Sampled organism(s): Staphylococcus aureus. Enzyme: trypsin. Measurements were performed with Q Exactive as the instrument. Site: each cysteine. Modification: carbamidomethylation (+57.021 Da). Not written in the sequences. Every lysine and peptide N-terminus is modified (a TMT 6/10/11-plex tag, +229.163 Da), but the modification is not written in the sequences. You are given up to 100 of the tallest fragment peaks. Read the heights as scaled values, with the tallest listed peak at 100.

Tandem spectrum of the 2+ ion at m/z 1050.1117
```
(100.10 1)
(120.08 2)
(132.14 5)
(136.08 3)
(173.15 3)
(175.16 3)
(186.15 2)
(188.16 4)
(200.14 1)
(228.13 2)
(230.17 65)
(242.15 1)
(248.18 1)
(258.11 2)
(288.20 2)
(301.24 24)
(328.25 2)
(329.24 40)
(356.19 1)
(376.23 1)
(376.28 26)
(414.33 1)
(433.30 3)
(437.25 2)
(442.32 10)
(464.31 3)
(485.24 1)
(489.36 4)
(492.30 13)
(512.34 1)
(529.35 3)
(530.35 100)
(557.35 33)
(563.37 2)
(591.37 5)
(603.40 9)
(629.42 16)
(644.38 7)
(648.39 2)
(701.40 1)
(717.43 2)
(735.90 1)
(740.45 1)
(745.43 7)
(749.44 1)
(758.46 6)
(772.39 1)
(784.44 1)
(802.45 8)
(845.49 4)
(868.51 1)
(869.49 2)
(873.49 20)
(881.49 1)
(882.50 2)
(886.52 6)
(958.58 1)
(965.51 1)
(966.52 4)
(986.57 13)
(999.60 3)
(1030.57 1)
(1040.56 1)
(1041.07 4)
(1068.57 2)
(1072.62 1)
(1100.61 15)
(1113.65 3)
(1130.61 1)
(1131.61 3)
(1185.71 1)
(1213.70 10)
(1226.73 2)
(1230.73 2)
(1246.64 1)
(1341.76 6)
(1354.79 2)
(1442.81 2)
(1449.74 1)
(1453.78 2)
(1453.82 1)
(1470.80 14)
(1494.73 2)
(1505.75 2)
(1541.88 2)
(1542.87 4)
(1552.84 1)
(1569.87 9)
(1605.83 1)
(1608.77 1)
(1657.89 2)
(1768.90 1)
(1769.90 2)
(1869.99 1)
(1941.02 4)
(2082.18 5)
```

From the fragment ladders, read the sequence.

The precursor sits at m/z 1050.1117 with charge 2+, so the neutral mass is 2098.209 Da.

Starting from water plus a proton (19.018), the y series reads from the C-terminus:
y1 376.28: +357.26 = K(+229.16)
y2 433.30: +57.02 = G
y3 530.35: +97.05 = P
y4 629.42: +99.07 = V
y5 758.46: +129.04 = E
y6 886.52: +128.06 = Q
y7 999.60: +113.08 = L/I
y8 1113.65: +114.05 = N
y9 1226.73: +113.08 = L/I
y(n) 1354.79: +128.06 = a gap (could be Q, or A + G, in either order)
y(n) 1542.87: +188.08 = a gap (could be G + M, or S + T, in either order)
y(n) 1657.89: +115.02 = D
Whole peptide (MH+) minus the last y ion: 441.33 = a gap (could be L/I + V, after taking off the terminal +229.16, in either order)

The b ladder begins at 1.007 (a proton) and is read from the N-terminus:
b1 329.24: +328.23 = V with the terminal +229.16
b2 442.32: +113.08 = L/I
b3 557.35: +115.03 = D
b4 644.38: +87.03 = S
b5 745.43: +101.05 = T
b6 802.45: +57.02 = G
b7 873.49: +71.04 = A
b8 986.57: +113.08 = L/I
b9 1100.61: +114.04 = N
b10 1213.70: +113.09 = L/I
b11 1341.76: +128.06 = Q
b12 1470.80: +129.04 = E
b13 1569.87: +99.07 = V
Step from the last b ion to MH+ less water: 511.34 = a gap, left open

Matched to VIDSTGALNLQEVPGK, 2098.204 Da calc. Caveat: nothing in these steps tells L from I.

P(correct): 99%
Explained peaks:
| m/z | ion |
|---|---|
| 200.14 | int(LN-CO) |
| 228.13 | int(LN) |
| 230.17 | whole tag |
| 242.15 | int(LQ) |
| 258.11 | int(QE) |
| 301.24 | a1 |
| 329.24 | b1 |
| 356.19 | int(NLQ) |
| 376.28 | y1 |
| 414.33 | a2 |
| 433.30 | y2 |
| 442.32 | b2 |
| 485.24 | int(NLQE) |
| 512.34 | y3-H2O |
| 530.35 | y3 |
| 557.35 | b3 |
| 629.42 | y4 |
| 644.38 | b4 |
| 717.43 | a5 |
| 740.45 | y5-H2O |
| 745.43 | b5 |
| 758.46 | y5 |
| 784.44 | b6-H2O |
| 802.45 | b6 |
| 845.49 | a7 |
| 868.51 | y6-H2O |
| 869.49 | y6-NH3 |
| 873.49 | b7 |
| 886.52 | y6 |
| 958.58 | a8 |
| 986.57 | b8 |
| 999.60 | y7 |
| 1072.62 | a9 |
| 1100.61 | b9 |
| 1113.65 | y8 |
| 1185.71 | a10 |
| 1213.70 | b10 |
| 1226.73 | y9 |
| 1341.76 | b11 |
| 1354.79 | y11 |
| 1442.81 | a12 |
| 1453.78 | b12-NH3 |
| 1470.80 | b12 |
| 1541.88 | a13 |
| 1542.87 | y13 |
| 1552.84 | b13-NH3 |
| 1569.87 | b13 |
| 1657.89 | y14 |